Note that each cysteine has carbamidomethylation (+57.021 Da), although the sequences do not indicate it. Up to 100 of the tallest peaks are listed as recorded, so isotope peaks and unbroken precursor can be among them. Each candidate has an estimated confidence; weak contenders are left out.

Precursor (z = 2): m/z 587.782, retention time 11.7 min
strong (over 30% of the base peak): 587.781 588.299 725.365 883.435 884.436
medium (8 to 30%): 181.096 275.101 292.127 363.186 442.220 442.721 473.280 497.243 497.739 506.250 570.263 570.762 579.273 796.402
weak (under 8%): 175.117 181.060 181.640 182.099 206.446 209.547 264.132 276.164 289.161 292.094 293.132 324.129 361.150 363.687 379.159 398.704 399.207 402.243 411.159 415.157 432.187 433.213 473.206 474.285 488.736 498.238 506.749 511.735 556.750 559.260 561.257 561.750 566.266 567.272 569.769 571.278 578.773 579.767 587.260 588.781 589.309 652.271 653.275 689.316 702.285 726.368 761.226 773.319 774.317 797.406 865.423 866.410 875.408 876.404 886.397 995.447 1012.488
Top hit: YQSAHDAINR
Confidence: 0.99
Close rivals: none
Modifications: none | Calculated mass: 1173.5527 Da | Explained intensity: 70% | Bond coverage: 8 of 9 | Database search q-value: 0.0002 | Organism: Saccharomyces cerevisiae | Neutral mass: 1173.549 Da | Peptide ends: one end was not made by the enzyme | Residues the ladder does not order: H5-D6
Peak assignments:
175.12 y1
264.13 a2
275.10 b2-NH3
289.16 y2
292.13 b2
293.13 b2 13C
324.13 int. AHD
361.15 b3-H2O
363.19 y6 2+
363.69 y6 2+ 13C
379.16 b3
398.70 y7 2+
399.21 y7 2+ 13C
402.24 y3
411.16 int. SAHD
432.19 b4-H2O
433.21 y8-H2O 2+
442.22 y8 2+
442.72 y8 2+ 13C
473.28 y4
474.29 y4 13C
497.24 y9-H2O 2+
497.74 y9-NH3 2+
498.24 y9-NH3 2+ 13C
506.25 y9 2+
506.75 y9 2+ 13C
571.28 y5-NH3
578.77 parent-H2O 2+
579.27 parent-NH3 2+
587.78 parent 2+
702.29 b6
725.37 y6
726.37 y6 13C
773.32 b7
774.32 b7 13C
796.40 y7
797.41 y7 13C
865.42 y8-H2O
866.41 y8-NH3
883.44 y8
884.44 y8 13C
886.40 b8

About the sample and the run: The biological material was derived from Saccharomyces cerevisiae. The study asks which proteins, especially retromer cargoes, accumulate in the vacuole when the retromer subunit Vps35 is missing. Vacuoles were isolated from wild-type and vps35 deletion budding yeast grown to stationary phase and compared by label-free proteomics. Sample conditions: strain: BY4741; material: isolated vacuoles; genotype: vps35 deletion; time: stationary phase. Enzyme used for proteolysis: trypsin. Instrument = Orbitrap Eclipse; fragmentation = HCD.